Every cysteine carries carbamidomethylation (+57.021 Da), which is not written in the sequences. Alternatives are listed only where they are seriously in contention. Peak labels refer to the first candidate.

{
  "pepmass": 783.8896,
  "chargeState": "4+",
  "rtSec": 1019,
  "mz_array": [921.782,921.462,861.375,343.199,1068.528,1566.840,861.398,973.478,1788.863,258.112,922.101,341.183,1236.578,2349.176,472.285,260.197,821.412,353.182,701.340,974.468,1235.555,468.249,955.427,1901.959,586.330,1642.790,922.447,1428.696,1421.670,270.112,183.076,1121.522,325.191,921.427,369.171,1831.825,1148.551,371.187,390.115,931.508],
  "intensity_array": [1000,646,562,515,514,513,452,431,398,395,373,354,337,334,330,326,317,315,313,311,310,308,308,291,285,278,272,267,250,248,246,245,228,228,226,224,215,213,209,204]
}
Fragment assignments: 260.20 (y2) | 472.29 (y4) | 586.33 (y5) | 701.34 (y6) | 861.38 (y7) | 974.47 (y8) | 1121.52 (y9) | 1235.56 (y10) | 1421.67 (y12) | 1831.83 (y16) | 921.46 (y25 3+) | 258.11 (b3) | 371.19 (b4) | 468.25 (b5) | 183.08 (b2-H2O) | 353.18 (b4-H2O) | 343.20 (a4)
Proposed sequence: EAGLPDGVVNVIHGTHDSVNFICDNPDIK, 90%
PTMs: only the fixed ones | Elemental formula: C135H210N38O46S | Precursor mass error: +9.9 ppm | Bonds covered: 13 of 28 | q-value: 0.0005 | Measured neutral mass: 3131.529 Da | Residues whose order the peaks leave open: E1-G3, D6-H13, G14-D17, S18-V19, P26-D27, I28-K29

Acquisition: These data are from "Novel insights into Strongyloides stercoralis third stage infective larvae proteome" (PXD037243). The sample originates from Strongyloides stercoralis. Sample conditions: material: infective third-stage larvae (iL3); time: 3 days agar plate culture; extract: RapiGest SF in TEAB lysate, tryptic digest. enzyme=trypsin. Spectrometer: TripleTOF 5600.